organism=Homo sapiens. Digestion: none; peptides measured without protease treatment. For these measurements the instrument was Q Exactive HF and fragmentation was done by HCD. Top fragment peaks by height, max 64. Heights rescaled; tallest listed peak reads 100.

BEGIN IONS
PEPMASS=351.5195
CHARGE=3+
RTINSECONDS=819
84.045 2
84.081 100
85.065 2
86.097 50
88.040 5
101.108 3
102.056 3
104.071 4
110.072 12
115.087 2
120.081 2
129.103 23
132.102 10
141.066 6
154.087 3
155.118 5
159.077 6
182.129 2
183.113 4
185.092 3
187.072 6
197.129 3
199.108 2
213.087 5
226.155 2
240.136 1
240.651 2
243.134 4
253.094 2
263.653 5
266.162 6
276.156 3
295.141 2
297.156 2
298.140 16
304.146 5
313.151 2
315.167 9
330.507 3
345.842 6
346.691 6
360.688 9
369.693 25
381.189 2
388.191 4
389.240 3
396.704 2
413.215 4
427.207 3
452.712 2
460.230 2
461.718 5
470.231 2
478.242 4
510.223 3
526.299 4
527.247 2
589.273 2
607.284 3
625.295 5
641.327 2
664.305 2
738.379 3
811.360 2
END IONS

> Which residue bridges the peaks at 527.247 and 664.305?
Gap 137.058: histidine (H), residue mass 137.059.

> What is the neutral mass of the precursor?
The m/z less the proton mass (1.00728), all multiplied by 3, is 1051.537 Da.

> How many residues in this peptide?
9 residues.

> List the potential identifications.
KADPDHKEL 0.99

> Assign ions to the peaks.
{"y(1)": 132.102, "y(3)": 389.240, "y(4)": 526.299, "y(4)^2": 263.653, "y(5)": 641.327, "y(6)": 738.379, "y(6)^2": 369.693, "y(7)^2": 427.207, "b(3)": 315.167, "b(5)": 527.247, "b(6)": 664.305, "b(7)^2": 396.704, "y(2)-H2O": 243.134, "y(6)-H2O^2": 360.688, "b(2)-H2O": 182.129, "b(2)-NH3": 183.113, "b(3)-H2O": 297.156, "b(3)-NH3": 298.140, "b(5)-NH3": 510.223, "b(7)-NH3^2": 388.191, "b(8)-NH3^2": 452.712, "a(1)": 101.108, "p-NH3^3": 345.842, "int(AD-CO)": 159.077, "int(DP-CO)": 185.092, "int(AD)": 187.072, "int(DP)": 213.087, "int(DH)": 253.094, "int(HK)": 266.162, "int(DHK)": 381.189, "int(PDHK)": 478.242, "int(PDHKE)": 607.284, "E-H2O immonium": 84.045, "K-NH3 immonium": 84.081, "L/I immonium": 86.097, "D immonium": 88.040, "E immonium": 102.056, "H immonium": 110.072}

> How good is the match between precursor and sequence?
The calculated value is m/z 351.5172, and the resulting error is +6.5 ppm.